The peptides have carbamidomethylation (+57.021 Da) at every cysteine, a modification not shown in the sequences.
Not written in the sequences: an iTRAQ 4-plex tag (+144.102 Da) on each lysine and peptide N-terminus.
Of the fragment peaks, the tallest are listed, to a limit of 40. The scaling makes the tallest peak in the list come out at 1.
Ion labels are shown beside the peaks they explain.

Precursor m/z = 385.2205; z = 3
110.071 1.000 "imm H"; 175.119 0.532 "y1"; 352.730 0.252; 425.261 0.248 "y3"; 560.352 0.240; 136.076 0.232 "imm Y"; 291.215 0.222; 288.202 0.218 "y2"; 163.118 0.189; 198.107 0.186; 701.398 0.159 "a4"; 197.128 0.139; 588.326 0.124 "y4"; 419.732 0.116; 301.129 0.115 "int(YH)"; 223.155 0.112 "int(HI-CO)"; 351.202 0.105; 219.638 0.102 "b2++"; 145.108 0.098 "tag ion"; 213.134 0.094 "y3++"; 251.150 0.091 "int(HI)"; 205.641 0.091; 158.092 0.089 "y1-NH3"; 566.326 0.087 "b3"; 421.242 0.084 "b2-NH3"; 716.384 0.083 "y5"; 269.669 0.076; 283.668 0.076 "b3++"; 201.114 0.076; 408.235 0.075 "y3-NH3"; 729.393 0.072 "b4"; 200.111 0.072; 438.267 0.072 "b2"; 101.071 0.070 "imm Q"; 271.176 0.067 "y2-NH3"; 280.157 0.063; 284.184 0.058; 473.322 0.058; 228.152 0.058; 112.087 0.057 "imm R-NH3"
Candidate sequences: {"RHQYHIR": 0.99}
Modified residues: only the fixed ones
Error: +0.9 ppm
Intensity explained: 66%

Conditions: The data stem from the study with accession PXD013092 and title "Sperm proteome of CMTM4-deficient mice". Sample: Mus musculus. Sample details: material: sperm; itraq mix: Cmtm4 knockout and wild type. Proteins were digested with trypsin. Data acquired on Q Exactive.